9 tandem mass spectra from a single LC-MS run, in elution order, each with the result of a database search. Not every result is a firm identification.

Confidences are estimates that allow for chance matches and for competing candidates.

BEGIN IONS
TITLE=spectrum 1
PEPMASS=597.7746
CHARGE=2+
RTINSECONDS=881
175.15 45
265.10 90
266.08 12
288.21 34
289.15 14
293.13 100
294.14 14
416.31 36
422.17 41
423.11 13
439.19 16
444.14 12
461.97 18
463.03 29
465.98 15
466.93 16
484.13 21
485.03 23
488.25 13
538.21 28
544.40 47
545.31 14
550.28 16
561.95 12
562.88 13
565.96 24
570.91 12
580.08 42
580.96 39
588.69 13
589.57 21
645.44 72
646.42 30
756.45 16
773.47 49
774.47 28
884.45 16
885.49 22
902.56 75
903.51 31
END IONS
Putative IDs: {"M[+31.9898]EEQTQQIR": "fairly high, 90%"}
Calculated mass: 1193.5347 Da | Bonds covered: 7 of 8
What each peak is: 175.15 is y1, 288.21 is y2, 416.31 is y3, 544.40 is y4, 645.44 is y5, 773.47 is y6, 902.56 is y7, 293.13 is b2, 422.17 is b3, 550.28 is b4, 756.45 is y6-NH3, 884.45 is y7-H2O, 885.49 is y7-NH3, 265.10 is a2, 588.69 is parent-H2O++, 423.11 is b3 isotope, 545.31 is y4 isotope, 646.42 is y5 isotope, 774.47 is y6 isotope, 903.51 is y7 isotope

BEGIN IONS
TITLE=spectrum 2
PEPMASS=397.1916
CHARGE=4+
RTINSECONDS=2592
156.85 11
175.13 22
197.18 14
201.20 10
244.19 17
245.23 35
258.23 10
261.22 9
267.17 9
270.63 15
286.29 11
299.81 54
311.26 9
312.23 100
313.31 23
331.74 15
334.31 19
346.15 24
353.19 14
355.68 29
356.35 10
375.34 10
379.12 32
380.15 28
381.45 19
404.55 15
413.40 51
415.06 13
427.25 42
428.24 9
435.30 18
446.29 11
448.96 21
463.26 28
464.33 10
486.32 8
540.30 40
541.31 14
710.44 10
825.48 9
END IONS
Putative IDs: {"M[+15.9949]LHEYAN[+0.9840]GLLDHR": "high, 98%"}
Calculated mass: 1584.7355 Da | Bonds covered: 8 of 12
What each peak is: 175.13 is y1, 312.23 is y2, 156.85 is y2++, 427.25 is y3, 540.30 is y4, 710.44 is y6, 355.68 is y6++, 825.48 is y7, 413.40 is y7++, 448.96 is y8++, 299.81 is y8+++, 261.22 is b2, 381.45 is b6++, 428.24 is y3 isotope, 541.31 is y4 isotope

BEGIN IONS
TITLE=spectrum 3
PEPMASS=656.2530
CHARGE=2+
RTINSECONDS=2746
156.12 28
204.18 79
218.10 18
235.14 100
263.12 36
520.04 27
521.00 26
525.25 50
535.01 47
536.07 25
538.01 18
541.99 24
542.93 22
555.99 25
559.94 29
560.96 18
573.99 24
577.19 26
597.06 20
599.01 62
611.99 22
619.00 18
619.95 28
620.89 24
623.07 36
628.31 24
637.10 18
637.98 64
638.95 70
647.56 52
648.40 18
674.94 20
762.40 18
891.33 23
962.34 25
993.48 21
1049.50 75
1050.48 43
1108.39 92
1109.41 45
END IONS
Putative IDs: {"DFSAEYEEDGK + a sodium ion in place of a proton (+21.982 Da) (site open)": "fairly high, 90%"}
What each peak is: 204.18 is y2, 762.40 is y6, 891.33 is y7, 962.34 is y8, 1049.50 is y9, 525.25 is y9++, 599.01 is y10++, 263.12 is b2, 993.48 is b8, 1108.39 is b9, 235.14 is a2, 647.56 is parent-H2O++, 1050.48 is y9 isotope, 1109.41 is b9 isotope

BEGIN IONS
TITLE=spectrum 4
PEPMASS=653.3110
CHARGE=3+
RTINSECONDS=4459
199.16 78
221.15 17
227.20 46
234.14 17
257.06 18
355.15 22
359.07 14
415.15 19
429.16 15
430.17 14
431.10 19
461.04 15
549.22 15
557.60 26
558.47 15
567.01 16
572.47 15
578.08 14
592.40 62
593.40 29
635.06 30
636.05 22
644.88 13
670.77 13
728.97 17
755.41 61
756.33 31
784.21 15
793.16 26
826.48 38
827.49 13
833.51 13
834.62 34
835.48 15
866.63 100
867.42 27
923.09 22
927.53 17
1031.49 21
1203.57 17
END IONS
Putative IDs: {"LLFQM[+15.9949]DSSATAYGSTISK, carrying a sodium ion in place of a proton (+21.982 Da) at an undetermined site": "fairly high, 90%"}
What each peak is: 234.14 is y2, 592.40 is y6, 755.41 is y7, 826.48 is y8, 927.53 is y9, 728.97 is y14++, 793.16 is y15++, 866.63 is y16++, 923.09 is y17++, 227.20 is b2, 1031.49 is b9, 567.01 is b10++, 1203.57 is b11, 199.16 is a2, 593.40 is y6 isotope, 756.33 is y7 isotope, 827.49 is y8 isotope

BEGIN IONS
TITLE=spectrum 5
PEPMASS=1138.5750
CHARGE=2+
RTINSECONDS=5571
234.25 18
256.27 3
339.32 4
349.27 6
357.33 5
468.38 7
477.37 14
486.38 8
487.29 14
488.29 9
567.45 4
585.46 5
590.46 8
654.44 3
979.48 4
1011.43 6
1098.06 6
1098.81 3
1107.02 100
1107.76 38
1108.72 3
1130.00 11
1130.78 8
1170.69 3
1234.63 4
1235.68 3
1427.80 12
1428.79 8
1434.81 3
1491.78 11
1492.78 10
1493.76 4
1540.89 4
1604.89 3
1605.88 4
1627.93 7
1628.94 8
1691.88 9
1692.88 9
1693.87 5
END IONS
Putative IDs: no reliable match

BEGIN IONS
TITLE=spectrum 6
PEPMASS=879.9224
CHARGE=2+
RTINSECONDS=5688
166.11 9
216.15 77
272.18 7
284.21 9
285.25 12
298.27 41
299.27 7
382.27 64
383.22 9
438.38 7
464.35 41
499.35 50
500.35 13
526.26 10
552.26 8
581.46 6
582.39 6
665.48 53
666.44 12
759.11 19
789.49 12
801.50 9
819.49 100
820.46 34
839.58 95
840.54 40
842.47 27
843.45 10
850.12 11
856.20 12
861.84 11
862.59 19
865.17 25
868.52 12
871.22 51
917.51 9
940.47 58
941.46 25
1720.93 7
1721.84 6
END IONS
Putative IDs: not identified

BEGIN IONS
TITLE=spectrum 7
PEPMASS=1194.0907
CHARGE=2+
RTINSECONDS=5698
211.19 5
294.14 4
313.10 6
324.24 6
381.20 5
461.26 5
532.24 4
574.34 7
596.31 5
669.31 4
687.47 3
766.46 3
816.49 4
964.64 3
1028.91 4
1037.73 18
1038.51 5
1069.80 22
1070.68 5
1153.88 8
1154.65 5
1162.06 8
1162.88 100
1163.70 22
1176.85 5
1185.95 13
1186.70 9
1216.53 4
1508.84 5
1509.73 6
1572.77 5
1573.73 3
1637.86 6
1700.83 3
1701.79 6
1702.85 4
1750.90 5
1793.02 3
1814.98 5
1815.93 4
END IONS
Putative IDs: {"YSPLLLENELNAELGLSGASM[+15.9949]K + a sodium ion in place of a proton (+21.982 Da) (site open)": "low, 40%"}
What each peak is: 294.14 is y2, 381.20 is y3, 596.31 is y6, 766.46 is y8, 1700.83 is y16, 461.26 is b4, 574.34 is b5, 687.47 is b6, 816.49 is b7, 1508.84 is b13, 669.31 is b6-H2O, 1185.95 is parent-NH3++, 1509.73 is b13 isotope

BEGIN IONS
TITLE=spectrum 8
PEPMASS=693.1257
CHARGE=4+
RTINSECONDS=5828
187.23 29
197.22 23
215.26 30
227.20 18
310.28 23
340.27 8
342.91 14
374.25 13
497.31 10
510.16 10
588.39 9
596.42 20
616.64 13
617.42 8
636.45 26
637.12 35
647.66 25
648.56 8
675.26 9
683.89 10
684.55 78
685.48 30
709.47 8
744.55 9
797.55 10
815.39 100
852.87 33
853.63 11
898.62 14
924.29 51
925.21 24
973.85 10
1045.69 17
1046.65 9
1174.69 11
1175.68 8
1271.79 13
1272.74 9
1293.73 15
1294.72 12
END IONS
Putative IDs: {"LTLPDFHVPEITIPEFTIPNVNLK plus a sodium ion in place of a proton (+21.982 Da), site not determined": "low, 40%"}
What each peak is: 374.25 is y3, 684.55 is y6, 342.91 is y6++, 797.55 is y7, 898.62 is y8, 1045.69 is y9, 1293.73 is y11, 647.66 is y11++, 924.29 is y16++, 973.85 is y17++, 852.87 is y22+++, 215.26 is b2, 197.22 is b2-H2O, 310.28 is b3-H2O, 187.23 is a2, 685.48 is y6 isotope, 1046.65 is y9 isotope, 1294.72 is y11 isotope

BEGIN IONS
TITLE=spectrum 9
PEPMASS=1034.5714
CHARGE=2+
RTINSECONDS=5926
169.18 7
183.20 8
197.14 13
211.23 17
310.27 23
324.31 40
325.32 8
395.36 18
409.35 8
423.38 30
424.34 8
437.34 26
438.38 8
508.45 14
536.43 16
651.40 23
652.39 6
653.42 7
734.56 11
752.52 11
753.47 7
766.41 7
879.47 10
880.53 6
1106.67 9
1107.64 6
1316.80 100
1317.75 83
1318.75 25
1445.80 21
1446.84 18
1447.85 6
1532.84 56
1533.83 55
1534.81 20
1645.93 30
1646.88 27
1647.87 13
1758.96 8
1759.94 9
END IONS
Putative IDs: {"VPLLLSEPINIIDALEM[+31.9898]R": "fairly high, 85%"}
Calculated mass: 2067.1286 Da | Bonds covered: 10 of 17
What each peak is: 651.40 is y5, 766.41 is y6, 879.47 is y7, 1106.67 is y9, 1316.80 is y11, 1445.80 is y12, 1532.84 is y13, 1645.93 is y14, 1758.96 is y15, 197.14 is b2, 310.27 is b3, 423.38 is b4, 536.43 is b5, 752.52 is b7, 734.56 is b7-H2O, 169.18 is a2, 395.36 is a4, 508.45 is a5, 424.34 is b4 isotope, 652.39 is y5 isotope, 753.47 is b7 isotope, 880.53 is y7 isotope, 1107.64 is y9 isotope, 1317.75 is y11 isotope, 1446.84 is y12 isotope, 1533.83 is y13 isotope, 1646.88 is y14 isotope, 1759.94 is y15 isotope

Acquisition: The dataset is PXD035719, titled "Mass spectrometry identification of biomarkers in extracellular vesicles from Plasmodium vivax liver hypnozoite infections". Digestion was done with trypsin. Acquired on Orbitrap Fusion Lumos with HCD. Low-resolution MS/MS; allow 0.5 m/z on fragment masses.